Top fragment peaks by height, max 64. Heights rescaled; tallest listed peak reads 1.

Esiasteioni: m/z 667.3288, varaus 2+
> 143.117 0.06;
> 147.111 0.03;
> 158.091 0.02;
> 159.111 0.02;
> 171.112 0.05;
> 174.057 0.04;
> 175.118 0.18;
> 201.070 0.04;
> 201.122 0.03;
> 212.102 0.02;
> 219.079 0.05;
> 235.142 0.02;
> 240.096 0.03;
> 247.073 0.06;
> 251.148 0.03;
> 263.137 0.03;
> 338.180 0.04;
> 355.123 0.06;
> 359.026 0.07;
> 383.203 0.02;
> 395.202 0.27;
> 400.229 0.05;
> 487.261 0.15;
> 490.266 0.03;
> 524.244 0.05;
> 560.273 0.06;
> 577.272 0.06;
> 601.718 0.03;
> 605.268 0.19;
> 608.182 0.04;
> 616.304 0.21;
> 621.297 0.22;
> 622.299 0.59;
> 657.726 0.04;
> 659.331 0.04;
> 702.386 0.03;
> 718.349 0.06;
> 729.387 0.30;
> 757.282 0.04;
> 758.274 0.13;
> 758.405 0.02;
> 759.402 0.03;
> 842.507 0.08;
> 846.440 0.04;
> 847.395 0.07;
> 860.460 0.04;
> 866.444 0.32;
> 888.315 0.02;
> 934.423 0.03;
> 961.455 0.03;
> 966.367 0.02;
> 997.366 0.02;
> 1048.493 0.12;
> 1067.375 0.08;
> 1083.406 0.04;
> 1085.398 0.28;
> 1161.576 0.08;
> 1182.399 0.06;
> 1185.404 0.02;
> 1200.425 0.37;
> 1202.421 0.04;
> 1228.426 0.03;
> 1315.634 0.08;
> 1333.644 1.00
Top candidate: (pyro)-QQDLHLESPQR [0.99]
Matched intensity: 43%
Source protein: Coiled-coil domain-containing protein 86 (CCDC86, Q9H6F5)
Taxon: Homo sapiens
Neutral mass: 1332.643 Da
Residues the ladder does not order: Q1-Q2, P9-Q10
Matched peaks: 158.091 y1-NH3+; 175.118 y1+; 212.102 a2+; 240.096 b2+; 355.123 b3+; 383.203 y3-NH3+; 400.229 y3+; 487.261 y4+; 490.266 y8++; 577.272 a5+; 605.268 b5+; 616.304 y5+; 718.349 b6+; 729.387 y6+; 847.395 b7+; 866.444 y7+; 934.423 b8+; 1333.644 p+

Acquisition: Species sampled: Homo sapiens. Recorded for this sample: strain: HCT116; material: cells; treatment: doxorubicin and biotin; dose: doxorubicin 1 µM; biotin 50 µM; time: 24 h; medium: McCoy's 5A with dialyzed FBS; extract: streptavidin enrichment of biotinylated proteins. Protease for the digest: trypsin. The measurements were made on Q Exactive. Charge deconvolution was applied to those fragments whose charge was readable.